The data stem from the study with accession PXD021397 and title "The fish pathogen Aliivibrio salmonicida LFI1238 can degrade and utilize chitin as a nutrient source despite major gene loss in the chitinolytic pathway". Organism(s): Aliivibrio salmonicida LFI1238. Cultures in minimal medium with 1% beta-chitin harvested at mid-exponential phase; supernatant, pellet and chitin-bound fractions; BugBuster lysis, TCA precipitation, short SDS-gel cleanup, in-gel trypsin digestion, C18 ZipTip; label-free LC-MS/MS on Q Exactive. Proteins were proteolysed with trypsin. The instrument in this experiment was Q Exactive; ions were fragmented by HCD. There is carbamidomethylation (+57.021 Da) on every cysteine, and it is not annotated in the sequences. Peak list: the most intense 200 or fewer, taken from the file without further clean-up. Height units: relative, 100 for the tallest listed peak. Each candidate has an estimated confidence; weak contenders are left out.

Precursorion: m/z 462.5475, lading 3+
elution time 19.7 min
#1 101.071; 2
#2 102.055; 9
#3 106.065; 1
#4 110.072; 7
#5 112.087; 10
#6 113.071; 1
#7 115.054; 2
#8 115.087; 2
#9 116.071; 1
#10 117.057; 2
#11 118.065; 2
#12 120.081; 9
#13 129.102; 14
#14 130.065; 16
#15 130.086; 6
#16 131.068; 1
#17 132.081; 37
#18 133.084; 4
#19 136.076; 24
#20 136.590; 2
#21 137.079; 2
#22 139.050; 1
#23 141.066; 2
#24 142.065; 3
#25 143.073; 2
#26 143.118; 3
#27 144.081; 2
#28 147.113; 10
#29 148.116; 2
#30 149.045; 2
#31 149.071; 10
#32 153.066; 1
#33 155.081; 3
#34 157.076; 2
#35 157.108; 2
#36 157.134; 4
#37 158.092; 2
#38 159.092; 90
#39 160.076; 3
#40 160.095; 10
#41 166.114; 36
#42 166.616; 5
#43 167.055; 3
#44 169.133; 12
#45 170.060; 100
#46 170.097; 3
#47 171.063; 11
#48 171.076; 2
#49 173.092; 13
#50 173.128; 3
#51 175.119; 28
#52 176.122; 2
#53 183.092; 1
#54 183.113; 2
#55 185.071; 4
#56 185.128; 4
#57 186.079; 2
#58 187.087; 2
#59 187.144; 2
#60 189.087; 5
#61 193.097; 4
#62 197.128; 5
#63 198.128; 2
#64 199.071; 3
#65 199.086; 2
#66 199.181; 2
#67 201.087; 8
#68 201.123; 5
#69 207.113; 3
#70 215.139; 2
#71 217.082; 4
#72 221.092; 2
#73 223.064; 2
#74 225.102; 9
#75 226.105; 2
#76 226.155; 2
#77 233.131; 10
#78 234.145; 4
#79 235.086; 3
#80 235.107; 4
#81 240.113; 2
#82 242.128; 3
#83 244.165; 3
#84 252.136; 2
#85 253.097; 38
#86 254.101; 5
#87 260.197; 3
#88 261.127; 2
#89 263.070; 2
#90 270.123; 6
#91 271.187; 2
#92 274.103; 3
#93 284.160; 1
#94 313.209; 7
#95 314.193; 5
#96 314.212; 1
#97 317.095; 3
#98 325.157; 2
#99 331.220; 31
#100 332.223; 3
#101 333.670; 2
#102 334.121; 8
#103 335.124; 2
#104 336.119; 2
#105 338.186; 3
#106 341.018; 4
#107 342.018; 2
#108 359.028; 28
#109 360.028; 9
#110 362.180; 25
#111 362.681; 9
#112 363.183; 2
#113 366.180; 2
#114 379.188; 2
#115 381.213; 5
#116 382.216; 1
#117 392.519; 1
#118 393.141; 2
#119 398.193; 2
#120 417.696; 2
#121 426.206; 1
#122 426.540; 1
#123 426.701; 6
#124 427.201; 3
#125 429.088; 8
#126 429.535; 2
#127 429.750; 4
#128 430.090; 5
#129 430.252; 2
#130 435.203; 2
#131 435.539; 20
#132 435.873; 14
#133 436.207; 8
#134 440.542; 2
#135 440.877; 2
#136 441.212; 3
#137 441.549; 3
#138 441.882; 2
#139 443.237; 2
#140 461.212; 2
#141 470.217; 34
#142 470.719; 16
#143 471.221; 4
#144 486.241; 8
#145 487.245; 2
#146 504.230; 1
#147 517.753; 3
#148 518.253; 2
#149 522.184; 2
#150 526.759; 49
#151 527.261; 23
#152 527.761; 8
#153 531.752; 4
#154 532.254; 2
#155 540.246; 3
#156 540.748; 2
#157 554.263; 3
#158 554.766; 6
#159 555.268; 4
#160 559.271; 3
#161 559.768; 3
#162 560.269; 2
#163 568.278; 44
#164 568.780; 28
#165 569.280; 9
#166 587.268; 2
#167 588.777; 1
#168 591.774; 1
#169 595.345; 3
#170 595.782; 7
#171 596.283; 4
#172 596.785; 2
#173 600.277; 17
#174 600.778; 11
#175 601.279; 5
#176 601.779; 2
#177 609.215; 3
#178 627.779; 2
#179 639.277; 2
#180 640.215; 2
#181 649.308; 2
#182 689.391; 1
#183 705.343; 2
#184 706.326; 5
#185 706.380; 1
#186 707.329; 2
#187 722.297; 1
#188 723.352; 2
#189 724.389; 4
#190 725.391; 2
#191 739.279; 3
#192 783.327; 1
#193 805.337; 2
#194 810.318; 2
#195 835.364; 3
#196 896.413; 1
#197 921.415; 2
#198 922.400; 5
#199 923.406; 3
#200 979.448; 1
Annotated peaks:
159.092 → Imm-W
526.759 → y9++
568.278 → y10-CH4SO++
166.114 → y2++
470.217 → y8++
331.220 → y2
175.119 → y1
568.780 → y10-CH4SO++ iso1
362.180 → y6++
136.076 → Imm-Y
527.261 → y9++ iso1
600.277 → y10++
470.719 → y8++ iso1
600.778 → y10++ iso1
112.087 → Imm-R-NH3
160.095 → Imm-W iso1
102.055 → Imm-E
569.280 → y10-CH4SO++ iso2
362.681 → y6++ iso1
527.761 → y9++ iso2
486.241 → y4-NH3
334.121 → b2
313.209 → y2-H2O
426.701 → y7++
270.123 → b2-CH4SO
922.400 → y8-NH3
314.193 → y2-NH3
601.279 → y10++ iso2
706.326 → y6-NH3
166.616 → y2++ iso1
471.221 → y8++ iso2
835.364 → y7-NH3
274.103 → internal SEG
441.212 → parent-CH4SO+++
923.406 → y8-NH3 iso1
332.223 → y2 iso1
441.549 → parent-CH4SO+++ iso1
517.753 → y9-H2O++
427.201 → y7++ iso1
417.696 → y7-H2O++
158.092 → y1-NH3
137.079 → Imm-Y iso1
333.670 → y5++
252.136 → y4++
393.141 → internal GYGD
518.253 → y9-H2O++ iso1
325.157 → y5-NH3++
336.119 → internal YGD
487.245 → y4-NH3 iso1
157.108 → y1-H2O
705.343 → y6-H2O
335.124 → b2 iso1
707.329 → y6-NH3 iso1
921.415 → y8-H2O
723.352 → y6
363.183 → y6++ iso2
649.308 → y5-NH3
176.122 → y1 iso1
601.779 → y10++ iso3
441.882 → parent-CH4SO+++ iso2
314.212 → y2-H2O iso1
Likeliest peptide: WM[Oxidation]ISEGYGDRR (0.99)
Modifications: oxidation on M2 | Chemical formula: C59H88N18O19S | Monoisotopic mass: 1384.6194 Da | Share of listed intensity explained: 48% | Cleavages seen: 9 of 10 | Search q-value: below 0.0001 | Protein: Aconitate hydratase B (acnB, B6EL27) | Residues: 626-636 | Taxon: Aliivibrio salmonicida | Observed mass: 1384.621 Da